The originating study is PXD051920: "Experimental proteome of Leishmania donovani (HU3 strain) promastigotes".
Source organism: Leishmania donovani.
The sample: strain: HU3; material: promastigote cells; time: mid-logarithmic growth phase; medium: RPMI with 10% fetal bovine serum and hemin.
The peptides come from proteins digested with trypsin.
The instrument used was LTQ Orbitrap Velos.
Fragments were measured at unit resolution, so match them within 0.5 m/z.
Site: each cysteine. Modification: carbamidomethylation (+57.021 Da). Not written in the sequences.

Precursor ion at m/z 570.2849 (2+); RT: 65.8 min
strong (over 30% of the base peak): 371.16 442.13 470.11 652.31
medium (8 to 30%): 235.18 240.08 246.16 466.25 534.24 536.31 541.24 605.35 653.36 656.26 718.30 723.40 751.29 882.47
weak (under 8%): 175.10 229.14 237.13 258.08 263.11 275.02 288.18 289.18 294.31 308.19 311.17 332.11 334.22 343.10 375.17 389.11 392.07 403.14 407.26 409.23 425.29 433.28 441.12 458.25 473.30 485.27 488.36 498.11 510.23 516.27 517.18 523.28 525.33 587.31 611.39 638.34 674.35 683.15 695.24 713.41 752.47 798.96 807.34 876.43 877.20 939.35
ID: EQMVVSGYAR (prob. 99%)
PTMs: none; Bond coverage: 8 of 9; Protein match: T-complex protein 1 subunit eta (CGC20_14800, A0A3Q8IFF2); Position in protein: 429-438; Species: Leishmania donovani; Precursor neutral mass: 1138.555 Da
Peak annotations: 175.10 y1 | 229.14 y2-NH3 | 240.08 b2-H2O | 246.16 y2 | 258.08 b2 | 371.16 b3-H2O | 389.11 b3 | 409.23 y3 | 442.13 y8^2 | 466.25 y4 | 470.11 b4-H2O | 488.36 b4 | 536.31 y5-NH3 | 587.31 b5 | 652.31 y6 | 653.36 y6 M+1 | 656.26 b6-H2O | 674.35 b6 | 713.41 b7-H2O | 751.29 y7 | 752.47 y7 M+1 | 876.43 b8-H2O | 882.47 y8